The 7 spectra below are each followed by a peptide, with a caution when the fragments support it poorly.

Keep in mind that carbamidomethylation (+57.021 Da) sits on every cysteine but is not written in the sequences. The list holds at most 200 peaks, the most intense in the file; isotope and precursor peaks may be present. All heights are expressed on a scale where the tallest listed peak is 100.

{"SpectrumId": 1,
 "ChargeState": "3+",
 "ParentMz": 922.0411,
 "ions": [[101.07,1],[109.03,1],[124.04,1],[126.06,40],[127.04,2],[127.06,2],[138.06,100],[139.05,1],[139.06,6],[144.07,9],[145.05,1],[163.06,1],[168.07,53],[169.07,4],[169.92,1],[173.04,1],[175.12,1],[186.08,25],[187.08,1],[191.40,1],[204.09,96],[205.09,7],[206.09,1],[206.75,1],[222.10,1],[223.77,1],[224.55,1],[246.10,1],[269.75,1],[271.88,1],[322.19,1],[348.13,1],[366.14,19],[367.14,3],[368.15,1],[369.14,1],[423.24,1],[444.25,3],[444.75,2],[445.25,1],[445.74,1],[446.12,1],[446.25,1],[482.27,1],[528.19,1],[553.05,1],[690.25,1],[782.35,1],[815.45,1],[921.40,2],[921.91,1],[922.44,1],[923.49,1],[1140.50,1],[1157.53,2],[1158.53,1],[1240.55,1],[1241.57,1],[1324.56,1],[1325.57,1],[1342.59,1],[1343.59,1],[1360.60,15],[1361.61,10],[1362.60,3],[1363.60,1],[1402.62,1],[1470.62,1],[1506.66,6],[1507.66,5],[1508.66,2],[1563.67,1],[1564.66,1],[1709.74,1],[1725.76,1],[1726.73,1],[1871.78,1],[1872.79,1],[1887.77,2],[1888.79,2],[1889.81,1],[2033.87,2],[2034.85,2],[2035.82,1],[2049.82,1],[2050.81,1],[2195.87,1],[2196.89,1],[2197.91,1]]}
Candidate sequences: no reliable match

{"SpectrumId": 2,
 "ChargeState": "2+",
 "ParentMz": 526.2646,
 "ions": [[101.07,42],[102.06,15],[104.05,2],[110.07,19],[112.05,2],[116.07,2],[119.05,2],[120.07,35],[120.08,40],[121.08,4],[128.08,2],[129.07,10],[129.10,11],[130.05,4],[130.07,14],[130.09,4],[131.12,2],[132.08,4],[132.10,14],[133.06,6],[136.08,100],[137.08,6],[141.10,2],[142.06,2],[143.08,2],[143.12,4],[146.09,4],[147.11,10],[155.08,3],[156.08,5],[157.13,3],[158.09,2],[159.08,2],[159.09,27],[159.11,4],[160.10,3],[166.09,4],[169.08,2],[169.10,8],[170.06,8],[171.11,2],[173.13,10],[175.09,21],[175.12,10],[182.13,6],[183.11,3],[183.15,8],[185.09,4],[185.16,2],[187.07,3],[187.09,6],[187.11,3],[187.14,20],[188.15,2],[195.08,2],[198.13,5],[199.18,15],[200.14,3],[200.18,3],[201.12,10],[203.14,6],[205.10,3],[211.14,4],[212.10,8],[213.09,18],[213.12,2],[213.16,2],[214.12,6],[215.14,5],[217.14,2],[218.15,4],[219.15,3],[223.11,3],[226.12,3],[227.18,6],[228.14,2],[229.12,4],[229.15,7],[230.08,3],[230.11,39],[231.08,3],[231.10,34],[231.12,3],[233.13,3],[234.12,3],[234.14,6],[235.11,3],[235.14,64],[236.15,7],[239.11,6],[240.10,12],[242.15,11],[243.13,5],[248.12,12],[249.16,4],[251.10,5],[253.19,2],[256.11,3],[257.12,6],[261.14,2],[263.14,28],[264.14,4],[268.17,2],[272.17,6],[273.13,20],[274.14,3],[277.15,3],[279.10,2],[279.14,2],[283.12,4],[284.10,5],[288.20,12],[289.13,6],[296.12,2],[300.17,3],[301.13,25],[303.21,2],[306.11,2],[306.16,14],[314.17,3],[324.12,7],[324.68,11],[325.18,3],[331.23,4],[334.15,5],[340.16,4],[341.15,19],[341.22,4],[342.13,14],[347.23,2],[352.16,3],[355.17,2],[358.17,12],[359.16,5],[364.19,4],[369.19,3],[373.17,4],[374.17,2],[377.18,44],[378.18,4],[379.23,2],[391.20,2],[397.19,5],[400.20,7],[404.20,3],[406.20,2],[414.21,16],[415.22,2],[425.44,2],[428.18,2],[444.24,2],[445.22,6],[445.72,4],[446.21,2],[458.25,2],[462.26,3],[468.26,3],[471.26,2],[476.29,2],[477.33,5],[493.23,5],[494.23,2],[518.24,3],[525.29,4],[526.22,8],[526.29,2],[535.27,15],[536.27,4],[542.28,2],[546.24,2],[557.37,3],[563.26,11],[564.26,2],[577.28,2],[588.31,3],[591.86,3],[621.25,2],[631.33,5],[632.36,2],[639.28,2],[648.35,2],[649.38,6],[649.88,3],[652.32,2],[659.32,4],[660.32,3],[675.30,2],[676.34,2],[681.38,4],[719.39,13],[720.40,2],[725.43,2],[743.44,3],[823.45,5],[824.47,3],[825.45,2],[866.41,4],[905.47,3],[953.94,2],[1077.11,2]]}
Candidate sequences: not identified

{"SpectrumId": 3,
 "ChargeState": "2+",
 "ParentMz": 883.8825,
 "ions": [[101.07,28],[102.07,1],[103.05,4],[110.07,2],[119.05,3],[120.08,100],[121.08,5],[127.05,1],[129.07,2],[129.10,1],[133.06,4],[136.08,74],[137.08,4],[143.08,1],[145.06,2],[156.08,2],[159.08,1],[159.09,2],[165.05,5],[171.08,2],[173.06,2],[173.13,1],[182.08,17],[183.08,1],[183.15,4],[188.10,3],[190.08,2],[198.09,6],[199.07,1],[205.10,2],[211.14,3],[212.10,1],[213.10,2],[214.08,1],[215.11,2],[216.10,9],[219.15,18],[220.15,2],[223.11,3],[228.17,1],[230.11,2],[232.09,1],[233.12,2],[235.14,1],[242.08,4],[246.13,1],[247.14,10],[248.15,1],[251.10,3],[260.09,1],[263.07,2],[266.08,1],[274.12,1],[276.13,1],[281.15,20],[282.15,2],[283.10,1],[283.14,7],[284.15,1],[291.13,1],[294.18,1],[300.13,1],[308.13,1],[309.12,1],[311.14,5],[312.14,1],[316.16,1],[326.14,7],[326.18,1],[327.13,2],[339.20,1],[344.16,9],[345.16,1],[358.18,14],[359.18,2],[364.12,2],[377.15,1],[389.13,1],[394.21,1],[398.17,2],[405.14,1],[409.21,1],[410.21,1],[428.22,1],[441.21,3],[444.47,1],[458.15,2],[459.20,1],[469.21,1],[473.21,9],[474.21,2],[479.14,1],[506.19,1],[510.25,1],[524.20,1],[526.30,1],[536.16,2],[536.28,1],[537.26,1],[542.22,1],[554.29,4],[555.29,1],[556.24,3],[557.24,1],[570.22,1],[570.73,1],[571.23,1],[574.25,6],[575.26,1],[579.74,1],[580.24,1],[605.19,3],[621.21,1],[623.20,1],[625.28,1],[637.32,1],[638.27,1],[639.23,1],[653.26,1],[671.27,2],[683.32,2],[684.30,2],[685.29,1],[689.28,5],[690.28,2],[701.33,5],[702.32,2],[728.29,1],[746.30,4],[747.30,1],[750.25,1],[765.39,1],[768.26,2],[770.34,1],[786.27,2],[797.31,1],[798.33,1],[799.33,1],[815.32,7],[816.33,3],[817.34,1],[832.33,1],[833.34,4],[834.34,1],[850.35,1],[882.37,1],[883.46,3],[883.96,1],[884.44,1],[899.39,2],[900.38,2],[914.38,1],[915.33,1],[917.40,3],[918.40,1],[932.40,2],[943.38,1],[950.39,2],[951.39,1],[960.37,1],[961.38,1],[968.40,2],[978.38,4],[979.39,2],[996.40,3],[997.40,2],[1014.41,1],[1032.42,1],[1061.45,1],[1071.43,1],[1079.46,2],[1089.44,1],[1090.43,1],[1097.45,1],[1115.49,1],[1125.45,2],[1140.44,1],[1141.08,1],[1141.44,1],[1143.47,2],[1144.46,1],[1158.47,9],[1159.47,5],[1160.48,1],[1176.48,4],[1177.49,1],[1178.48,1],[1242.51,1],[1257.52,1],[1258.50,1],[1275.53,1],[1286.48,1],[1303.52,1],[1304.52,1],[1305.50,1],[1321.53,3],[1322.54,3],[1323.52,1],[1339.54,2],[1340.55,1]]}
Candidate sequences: no reliable match

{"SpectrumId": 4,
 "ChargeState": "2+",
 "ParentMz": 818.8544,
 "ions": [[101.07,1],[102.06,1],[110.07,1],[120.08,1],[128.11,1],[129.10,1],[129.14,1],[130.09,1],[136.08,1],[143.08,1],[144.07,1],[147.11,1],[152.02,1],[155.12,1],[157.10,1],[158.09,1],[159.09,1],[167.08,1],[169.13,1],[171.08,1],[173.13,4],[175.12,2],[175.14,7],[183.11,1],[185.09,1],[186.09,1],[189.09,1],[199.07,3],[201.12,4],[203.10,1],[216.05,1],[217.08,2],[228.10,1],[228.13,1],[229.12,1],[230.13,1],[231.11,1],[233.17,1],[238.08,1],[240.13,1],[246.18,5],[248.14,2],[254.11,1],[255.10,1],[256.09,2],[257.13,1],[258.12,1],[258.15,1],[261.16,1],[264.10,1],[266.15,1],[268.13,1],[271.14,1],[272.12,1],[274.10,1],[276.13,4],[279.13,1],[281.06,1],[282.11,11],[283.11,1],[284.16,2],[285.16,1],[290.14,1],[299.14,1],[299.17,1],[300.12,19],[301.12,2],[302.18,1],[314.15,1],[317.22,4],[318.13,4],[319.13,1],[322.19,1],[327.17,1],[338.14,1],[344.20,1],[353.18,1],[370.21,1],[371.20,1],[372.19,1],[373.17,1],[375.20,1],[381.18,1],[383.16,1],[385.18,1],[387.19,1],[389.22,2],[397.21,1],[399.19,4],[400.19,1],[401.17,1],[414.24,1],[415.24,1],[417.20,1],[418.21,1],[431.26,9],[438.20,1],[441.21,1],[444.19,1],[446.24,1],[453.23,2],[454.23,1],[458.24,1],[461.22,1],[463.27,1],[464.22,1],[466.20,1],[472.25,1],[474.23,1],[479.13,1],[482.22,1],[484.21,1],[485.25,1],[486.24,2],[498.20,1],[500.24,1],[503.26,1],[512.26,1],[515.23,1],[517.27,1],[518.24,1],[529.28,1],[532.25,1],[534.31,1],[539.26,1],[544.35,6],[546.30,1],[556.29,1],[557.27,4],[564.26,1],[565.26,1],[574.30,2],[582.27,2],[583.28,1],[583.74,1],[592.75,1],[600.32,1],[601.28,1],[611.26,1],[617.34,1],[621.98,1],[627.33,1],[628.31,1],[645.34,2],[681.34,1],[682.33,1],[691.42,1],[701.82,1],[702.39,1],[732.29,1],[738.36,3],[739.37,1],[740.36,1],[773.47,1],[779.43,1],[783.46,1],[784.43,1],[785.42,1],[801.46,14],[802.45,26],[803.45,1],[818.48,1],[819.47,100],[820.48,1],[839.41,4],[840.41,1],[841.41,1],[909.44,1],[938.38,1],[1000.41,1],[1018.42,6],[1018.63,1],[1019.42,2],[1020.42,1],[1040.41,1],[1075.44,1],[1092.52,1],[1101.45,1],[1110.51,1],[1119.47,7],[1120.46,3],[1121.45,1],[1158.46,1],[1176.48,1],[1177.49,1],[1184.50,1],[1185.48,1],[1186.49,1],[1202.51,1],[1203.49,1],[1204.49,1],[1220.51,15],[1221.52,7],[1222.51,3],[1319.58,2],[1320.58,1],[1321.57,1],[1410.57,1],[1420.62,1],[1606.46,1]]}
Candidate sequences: unassigned

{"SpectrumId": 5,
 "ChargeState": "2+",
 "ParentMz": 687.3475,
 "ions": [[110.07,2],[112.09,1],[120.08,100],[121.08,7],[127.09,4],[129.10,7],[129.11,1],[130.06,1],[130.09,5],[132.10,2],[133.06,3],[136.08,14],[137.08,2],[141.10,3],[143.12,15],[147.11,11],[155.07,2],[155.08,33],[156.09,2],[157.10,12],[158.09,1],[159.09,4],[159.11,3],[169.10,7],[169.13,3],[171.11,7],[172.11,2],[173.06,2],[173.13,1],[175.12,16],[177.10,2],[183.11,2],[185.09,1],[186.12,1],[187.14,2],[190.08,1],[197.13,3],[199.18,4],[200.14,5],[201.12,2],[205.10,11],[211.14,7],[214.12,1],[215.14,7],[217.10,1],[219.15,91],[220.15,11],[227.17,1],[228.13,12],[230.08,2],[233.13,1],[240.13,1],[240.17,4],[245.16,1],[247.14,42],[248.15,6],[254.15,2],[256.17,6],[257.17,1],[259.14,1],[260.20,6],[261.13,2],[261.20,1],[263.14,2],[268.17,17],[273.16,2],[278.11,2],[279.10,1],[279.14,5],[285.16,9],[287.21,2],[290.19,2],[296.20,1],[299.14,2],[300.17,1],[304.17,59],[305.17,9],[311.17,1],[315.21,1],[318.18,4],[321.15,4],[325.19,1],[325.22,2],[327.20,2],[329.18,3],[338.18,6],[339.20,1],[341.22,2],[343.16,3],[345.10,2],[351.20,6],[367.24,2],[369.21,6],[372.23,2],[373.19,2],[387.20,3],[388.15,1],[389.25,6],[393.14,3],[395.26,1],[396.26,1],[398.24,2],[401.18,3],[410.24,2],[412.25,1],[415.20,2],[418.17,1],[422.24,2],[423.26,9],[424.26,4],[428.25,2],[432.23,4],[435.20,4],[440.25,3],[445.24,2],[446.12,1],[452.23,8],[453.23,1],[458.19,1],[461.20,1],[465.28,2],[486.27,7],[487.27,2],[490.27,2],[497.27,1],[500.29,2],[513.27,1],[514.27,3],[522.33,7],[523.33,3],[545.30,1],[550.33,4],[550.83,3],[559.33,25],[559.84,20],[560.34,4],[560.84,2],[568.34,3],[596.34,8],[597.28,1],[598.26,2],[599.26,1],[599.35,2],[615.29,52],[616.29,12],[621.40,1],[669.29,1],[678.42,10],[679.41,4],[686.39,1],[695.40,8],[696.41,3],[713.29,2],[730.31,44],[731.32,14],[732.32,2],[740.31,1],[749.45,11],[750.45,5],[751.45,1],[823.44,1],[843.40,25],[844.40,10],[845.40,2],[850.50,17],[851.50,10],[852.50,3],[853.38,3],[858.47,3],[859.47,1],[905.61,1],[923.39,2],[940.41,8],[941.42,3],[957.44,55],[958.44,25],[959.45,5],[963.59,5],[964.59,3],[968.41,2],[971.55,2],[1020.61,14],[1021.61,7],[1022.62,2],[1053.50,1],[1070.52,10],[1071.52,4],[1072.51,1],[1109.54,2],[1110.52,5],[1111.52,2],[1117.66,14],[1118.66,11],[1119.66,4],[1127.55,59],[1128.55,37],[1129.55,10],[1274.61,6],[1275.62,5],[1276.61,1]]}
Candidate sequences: {"RVPS(ph)LS(ph)QGKIK with an M+1 precursor": "95%"}
Molecular formula: C53H99N17O21P2 | Monoisotopic mass: 1371.6677 Da | Order not fixed by the main ion series: R1-V2, L5-K9
What each peak is: y1 147.11, a2 228.13, b2 256.17, y2 260.20, b5-H3PO4^2 268.17, b4-H3PO4 422.24, y9^2 559.33, b5-H2O 615.29, y7 853.38, y8 1020.61, y8 isotope 1021.61, y9 1117.66

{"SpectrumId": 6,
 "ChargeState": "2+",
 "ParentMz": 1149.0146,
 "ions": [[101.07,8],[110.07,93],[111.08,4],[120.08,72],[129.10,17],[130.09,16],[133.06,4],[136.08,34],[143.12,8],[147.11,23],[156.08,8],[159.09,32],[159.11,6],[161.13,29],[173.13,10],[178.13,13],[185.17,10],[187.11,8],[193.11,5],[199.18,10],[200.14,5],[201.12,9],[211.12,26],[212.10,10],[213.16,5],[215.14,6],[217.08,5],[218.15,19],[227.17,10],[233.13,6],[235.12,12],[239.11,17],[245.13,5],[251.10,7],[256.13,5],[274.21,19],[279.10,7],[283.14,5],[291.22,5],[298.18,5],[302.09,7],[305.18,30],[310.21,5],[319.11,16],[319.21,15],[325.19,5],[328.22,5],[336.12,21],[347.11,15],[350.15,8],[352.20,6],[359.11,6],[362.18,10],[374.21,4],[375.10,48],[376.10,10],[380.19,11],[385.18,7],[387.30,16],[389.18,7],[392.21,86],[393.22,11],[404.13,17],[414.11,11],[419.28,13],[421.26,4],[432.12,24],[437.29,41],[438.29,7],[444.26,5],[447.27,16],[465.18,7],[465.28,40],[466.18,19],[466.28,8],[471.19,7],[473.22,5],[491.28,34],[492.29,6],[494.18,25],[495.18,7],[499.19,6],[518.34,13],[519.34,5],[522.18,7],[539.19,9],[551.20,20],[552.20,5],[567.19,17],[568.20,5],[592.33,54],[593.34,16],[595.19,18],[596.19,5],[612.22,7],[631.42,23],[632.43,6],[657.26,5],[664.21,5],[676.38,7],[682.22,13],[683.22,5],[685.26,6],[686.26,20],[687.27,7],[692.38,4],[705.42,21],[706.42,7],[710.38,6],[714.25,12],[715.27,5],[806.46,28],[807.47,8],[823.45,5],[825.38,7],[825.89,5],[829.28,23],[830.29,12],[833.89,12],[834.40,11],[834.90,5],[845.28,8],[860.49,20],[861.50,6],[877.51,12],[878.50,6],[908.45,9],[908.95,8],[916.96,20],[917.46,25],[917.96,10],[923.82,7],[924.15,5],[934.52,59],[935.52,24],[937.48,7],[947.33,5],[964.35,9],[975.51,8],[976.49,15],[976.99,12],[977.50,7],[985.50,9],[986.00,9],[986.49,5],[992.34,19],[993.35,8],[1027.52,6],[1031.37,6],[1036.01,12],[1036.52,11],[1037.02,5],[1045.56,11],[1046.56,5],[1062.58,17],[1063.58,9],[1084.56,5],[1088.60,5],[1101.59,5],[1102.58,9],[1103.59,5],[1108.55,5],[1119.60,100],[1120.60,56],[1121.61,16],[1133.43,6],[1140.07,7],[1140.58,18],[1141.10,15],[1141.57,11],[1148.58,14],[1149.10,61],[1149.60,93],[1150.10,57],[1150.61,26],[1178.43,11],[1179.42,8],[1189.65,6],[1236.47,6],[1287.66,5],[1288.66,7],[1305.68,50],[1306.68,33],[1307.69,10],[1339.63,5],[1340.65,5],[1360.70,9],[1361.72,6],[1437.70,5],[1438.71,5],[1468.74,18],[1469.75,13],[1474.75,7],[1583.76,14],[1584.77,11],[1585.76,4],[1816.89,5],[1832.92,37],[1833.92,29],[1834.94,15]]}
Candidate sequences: no reliable match

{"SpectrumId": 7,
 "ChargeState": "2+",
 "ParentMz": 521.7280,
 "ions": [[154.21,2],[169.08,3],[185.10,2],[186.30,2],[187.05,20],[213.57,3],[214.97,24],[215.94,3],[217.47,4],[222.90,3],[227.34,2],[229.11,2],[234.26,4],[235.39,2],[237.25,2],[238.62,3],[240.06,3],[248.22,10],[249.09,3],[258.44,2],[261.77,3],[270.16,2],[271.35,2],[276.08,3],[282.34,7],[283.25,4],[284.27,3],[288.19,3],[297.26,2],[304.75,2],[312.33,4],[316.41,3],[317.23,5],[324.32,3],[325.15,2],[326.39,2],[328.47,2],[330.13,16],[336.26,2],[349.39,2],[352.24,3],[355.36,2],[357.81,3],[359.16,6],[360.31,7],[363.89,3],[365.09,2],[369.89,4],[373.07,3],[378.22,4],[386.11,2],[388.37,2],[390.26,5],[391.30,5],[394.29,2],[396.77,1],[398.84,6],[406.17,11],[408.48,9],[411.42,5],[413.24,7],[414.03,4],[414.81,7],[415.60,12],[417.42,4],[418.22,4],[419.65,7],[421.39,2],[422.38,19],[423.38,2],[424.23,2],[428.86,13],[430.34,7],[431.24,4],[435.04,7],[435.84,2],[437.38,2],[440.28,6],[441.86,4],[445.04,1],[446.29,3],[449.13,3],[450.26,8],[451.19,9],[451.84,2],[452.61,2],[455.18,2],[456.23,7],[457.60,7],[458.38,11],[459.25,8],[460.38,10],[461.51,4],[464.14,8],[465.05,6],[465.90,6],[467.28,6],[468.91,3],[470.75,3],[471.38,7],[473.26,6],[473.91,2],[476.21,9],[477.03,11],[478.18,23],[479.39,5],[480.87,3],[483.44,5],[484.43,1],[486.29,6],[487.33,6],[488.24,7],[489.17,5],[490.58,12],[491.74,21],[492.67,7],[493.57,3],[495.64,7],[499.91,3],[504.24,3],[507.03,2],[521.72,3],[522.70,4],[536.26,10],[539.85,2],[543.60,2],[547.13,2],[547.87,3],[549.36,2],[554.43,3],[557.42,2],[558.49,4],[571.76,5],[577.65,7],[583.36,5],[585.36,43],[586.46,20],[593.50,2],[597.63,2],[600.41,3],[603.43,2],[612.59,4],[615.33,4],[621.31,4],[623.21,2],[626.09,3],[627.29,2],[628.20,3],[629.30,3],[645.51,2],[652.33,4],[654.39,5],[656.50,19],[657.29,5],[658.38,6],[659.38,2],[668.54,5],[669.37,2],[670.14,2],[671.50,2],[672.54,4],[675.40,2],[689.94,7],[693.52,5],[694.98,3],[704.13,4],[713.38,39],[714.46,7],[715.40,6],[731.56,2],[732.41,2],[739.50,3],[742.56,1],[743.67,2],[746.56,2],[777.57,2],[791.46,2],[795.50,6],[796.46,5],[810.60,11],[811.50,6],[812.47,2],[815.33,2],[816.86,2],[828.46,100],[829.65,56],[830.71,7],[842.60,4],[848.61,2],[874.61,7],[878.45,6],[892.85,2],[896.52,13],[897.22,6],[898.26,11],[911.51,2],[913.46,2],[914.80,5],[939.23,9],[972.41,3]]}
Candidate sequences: {"DVNEVAS(ph)TK": "85%", "DVNEVAST(ph)K": "15%"}
Molecular formula: C39H68N11O20P | Monoisotopic mass: 1041.4380 Da | Order not fixed by the main ion series: D1-V2, N3-E4, A6-S7
What each peak is under the best match: a2 187.05, b2 214.97, y2 248.22, y3-H3PO4 317.23, y8-H3PO4^2 or y3 415.60, b4 458.38, y4 486.29, b5 557.42, y5 585.36, y5 isotope 586.46, y7 828.46, y7 isotope 829.65, b8 896.52

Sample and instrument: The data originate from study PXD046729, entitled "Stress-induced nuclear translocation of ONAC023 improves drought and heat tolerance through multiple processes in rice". The specimen is from Oryza sativa. Spectra were acquired on LTQ Orbitrap Velos. Fragment m/z values are accurate only to about 0.5.